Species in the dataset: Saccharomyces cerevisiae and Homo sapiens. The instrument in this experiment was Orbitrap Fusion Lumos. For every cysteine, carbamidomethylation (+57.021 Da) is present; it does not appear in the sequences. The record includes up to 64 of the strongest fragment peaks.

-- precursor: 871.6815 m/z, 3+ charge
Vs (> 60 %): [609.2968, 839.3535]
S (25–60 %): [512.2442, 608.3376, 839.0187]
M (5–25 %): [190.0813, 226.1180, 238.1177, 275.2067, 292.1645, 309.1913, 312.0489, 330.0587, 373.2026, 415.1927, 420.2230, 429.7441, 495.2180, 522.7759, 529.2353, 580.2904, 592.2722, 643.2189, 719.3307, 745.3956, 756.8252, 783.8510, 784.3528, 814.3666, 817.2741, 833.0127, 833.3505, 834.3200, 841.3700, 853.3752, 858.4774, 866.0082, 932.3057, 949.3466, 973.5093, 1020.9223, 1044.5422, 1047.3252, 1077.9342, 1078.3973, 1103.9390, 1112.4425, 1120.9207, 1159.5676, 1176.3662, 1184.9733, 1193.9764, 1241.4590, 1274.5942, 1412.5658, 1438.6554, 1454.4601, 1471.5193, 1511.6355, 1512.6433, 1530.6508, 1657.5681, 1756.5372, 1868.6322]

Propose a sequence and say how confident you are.
KYS[Phospho]DNEDDEYDDADLHGFEKK (0.99)

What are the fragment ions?
y2 at 275.2067; b2 at 292.1645; y6²⁺ at 373.2026; y7²⁺ at 429.7441; y9²⁺ at 522.7759; y10²⁺ at 580.2904; y5 at 608.3376; y12²⁺ at 719.3307; y6 at 745.3956; y13²⁺ at 783.8510; y13²⁺+i at 784.3528; b6 at 817.2741; b7-H3PO4 at 834.3200; precursor-H3PO4³⁺ at 839.0187; precursor-H3PO4³⁺+i at 839.3535; y14²⁺ at 841.3700; y7 at 858.4774; precursor-NH3³⁺ at 866.0082; b7 at 932.3057; b8-H3PO4 at 949.3466; y8 at 973.5093; y9 at 1044.5422; b8 at 1047.3252; y18²⁺ at 1077.9342; b9-H3PO4 at 1078.3973; y19-H3PO4²⁺ at 1112.4425; b19-H3PO4²⁺ at 1120.9207; y10 at 1159.5676; b9 at 1176.3662; b20-H3PO4²⁺ at 1184.9733; y20-H3PO4²⁺ at 1193.9764; b10-H3PO4 at 1241.4590; y11 at 1274.5942; b11 at 1454.4601; b12-H3PO4 at 1471.5193; b14-H3PO4 at 1657.5681; b15 at 1868.6322

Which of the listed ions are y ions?
y2, y5, y6, y7, y8, y9, y10, y11, y12, y13, y14 and y18.

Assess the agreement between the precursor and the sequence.
A theoretical m/z of 871.6815 puts the error at -0.1 ppm.

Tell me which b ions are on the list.
b2, b6, b7, b8, b9, b11 and b15.